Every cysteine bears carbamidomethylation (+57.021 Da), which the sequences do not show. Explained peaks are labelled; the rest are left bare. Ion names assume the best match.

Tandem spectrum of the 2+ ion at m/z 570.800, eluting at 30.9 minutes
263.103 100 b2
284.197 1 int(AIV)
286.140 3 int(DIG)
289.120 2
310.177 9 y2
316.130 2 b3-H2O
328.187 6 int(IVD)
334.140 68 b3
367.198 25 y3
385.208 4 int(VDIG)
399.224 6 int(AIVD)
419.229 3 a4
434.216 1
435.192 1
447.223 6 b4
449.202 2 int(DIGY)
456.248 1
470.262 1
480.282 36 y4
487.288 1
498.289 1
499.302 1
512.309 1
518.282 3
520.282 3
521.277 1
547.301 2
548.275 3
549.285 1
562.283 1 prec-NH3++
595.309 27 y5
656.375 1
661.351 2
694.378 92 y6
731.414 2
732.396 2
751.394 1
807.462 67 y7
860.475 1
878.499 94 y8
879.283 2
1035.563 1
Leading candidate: DFAIVDIGYK
Confidence: 0.99
Close rivals: none in contention
Modified residues: none; Explained intensity: 94%; Cleavages seen: 7 of 9; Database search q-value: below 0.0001; Protein: Small ribosomal subunit protein bS1 (rpsA, Q1D5U8); Location: 51-60; Species: Myxococcus xanthus; Precursor neutral mass: 1139.585 Da; Order not fixed by the main ion series: D1-F2, Y9-K10

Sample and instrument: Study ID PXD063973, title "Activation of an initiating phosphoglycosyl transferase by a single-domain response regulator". Sample source (organism): Myxococcus xanthus DK 1622. Recorded for this sample: strain: DK1622 background; material: cells. The digesting enzyme was trypsin. MS instrument: Orbitrap Exploris 480 | fragmentation: HCD.